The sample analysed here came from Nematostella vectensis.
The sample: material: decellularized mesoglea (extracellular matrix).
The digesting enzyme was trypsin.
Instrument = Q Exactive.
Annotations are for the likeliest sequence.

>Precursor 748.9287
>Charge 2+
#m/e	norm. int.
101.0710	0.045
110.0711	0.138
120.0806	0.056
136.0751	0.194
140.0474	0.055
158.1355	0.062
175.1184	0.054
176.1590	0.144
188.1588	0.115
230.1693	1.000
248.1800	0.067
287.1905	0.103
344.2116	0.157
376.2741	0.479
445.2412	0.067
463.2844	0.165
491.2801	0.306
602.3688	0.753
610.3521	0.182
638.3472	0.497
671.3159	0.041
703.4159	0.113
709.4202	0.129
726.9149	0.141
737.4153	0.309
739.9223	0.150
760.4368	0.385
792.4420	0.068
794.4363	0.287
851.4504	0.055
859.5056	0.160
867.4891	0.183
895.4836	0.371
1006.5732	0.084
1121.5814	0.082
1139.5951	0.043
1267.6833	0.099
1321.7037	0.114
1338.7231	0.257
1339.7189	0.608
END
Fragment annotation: imm(F) 120.0806, cleaved tag 230.1693, b1 287.1905, b2 344.2116, y1 376.2741, a3 463.2844, b3 491.2801, y3 602.3688, a4 610.3521, b4 638.3472, y4 703.4159, a5 709.4202, b5 737.4153, precursor-H2O^2 739.9223, y5 760.4368, b6 794.4363, y6 859.5056, a7 867.4891, b7 895.4836, y7 1006.5732, b9 1121.5814
Peptide: (+229.16)-GGFFVGTPEK(+229.16) (0.99)
Calculated mass: 1495.8441 Da
Matched intensity: 72%
Cleavages seen: 8 of 9
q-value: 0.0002
From protein: AB hydrolase-1 domain-containing protein (NEMVEDRAFT_v1g237970, A7RFZ6)
Protein positions: 421-430
Measured neutral mass: 1495.843 Da
Order not shown by the fragments: P8-E9